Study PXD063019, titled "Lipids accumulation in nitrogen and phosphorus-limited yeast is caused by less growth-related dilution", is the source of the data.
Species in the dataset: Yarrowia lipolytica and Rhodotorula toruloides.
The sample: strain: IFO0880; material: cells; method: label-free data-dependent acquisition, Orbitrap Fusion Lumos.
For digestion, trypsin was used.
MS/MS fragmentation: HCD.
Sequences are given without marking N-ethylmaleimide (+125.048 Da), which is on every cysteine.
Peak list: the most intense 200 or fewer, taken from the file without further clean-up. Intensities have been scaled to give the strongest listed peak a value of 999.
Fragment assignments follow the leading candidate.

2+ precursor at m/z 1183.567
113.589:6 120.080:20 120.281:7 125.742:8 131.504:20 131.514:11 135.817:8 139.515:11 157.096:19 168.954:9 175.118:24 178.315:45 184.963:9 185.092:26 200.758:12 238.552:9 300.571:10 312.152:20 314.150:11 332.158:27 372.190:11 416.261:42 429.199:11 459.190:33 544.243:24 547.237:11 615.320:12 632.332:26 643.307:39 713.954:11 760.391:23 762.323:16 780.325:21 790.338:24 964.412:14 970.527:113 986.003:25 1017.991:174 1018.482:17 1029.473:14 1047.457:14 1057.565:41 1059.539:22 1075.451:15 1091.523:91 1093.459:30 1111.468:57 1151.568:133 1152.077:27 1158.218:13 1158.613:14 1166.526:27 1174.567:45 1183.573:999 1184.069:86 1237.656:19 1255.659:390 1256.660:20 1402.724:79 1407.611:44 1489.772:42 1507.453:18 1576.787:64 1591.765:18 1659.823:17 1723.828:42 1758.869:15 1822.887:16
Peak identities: 175.118 (y1+ +R), 416.261 (y3+ +QL), 632.332 (y5+ +TD), 760.391 (y6+ +Q), 970.527 (y8+ +PL), 1057.565 (y9+ +S), 1158.613 (y10+ +T), 1255.659 (y11+ +P), 1402.724 (y12+ +F), 1489.772 (y13+ +S), 1576.787 (y14+ +S), 1723.828 (y15+ +M[Oxidation]), 1822.887 (y16+ +V), 1017.991 (y18++ +PD), 1091.523 (y19++ +F), 185.092 (b2+ +SP), 332.158 (b3+ +F), 544.243 (b5+ +PD), 643.307 (b6+ +V), 790.338 (b7+ +M[Oxidation]), 964.412 (b9+ +SS), 1111.468 (b10+ +F), 1237.656 (y11-H2O+), 1659.823 (y15-CH4SO+), 314.150 (b3-H2O+), 1093.459 (b10-H2O+), 157.096 (a2+), 1151.568 (parent-CH4SO++), 1174.567 (parent-H2O++), 1183.573 (parent++), 312.152 (int(PDV)), 459.190 (int(PDVM[Oxidation])), 120.080 (imm(F)), 1152.077 (parent-CH4SO++ isotope), 1184.069 (parent++ isotope), 1256.660 (y11+ isotope)
Call: SPFPDVM[Oxidation]SSFPTSPLQTDQLR
Conf.: very high, 99%
Modifications: oxidation on M7
Chemical formula: C104H160N26O35S
Monoisotopic mass: 2365.1260 Da
Matched intensity: 85%
Bond coverage: 15 of 20
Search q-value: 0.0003
Neutral mass: 2365.119 Da
Order taken from the database: S1-P2, P4-D5, P14-L15, T17-D18, Q19-L20